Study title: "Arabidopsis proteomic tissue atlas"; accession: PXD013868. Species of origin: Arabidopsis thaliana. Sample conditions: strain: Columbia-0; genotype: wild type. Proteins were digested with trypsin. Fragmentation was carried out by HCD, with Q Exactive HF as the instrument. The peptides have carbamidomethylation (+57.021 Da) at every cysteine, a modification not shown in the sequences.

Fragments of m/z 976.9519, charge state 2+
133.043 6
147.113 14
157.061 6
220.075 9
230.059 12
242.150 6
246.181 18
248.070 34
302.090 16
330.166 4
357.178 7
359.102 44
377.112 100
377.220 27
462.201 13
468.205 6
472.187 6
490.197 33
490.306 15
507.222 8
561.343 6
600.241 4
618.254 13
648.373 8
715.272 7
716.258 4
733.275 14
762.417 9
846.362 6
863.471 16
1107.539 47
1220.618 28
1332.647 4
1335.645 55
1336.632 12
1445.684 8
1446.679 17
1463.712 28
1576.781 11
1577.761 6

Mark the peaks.
147.113  y1+ +K
246.181  y2+ +V
377.220  y3+ +M
490.306  y4+ +L
561.343  y5+ +A
648.373  y6+ +S
762.417  y7+ +N
863.471  y8+ +T
1107.539  y10+ +ED
1220.618  y11+ +L
1335.645  y12+ +D
1463.712  y13+ +Q
1576.781  y14+ +L
248.070  b2+ +CS
377.112  b3+ +E
490.197  b4+ +L
618.254  b5+ +Q
733.275  b6+ +D
846.362  b7+ +L
1445.684  y13-H2O+
1446.679  y13-NH3+
230.059  b2-H2O+
359.102  b3-H2O+
472.187  b4-H2O+
600.241  b5-H2O+
715.272  b6-H2O+
716.258  b6-NH3+
133.043  a1+
220.075  a2+
462.201  a4+
242.150  internal LQ
330.166  internal SEL
357.178  internal LQD

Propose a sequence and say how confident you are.
  CSELQDLEDTNSALMVK - firm

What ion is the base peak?
It is b3+ at m/z 377.112: the first 3 residues (CSE), charge 1+.

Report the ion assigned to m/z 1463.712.
Ion y13+ is the peak at m/z 1463.712: the last 13 residues (QDLEDTNSALMVK), charge 1+.

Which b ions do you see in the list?
b2, b3, b4, b5, b6 and b7.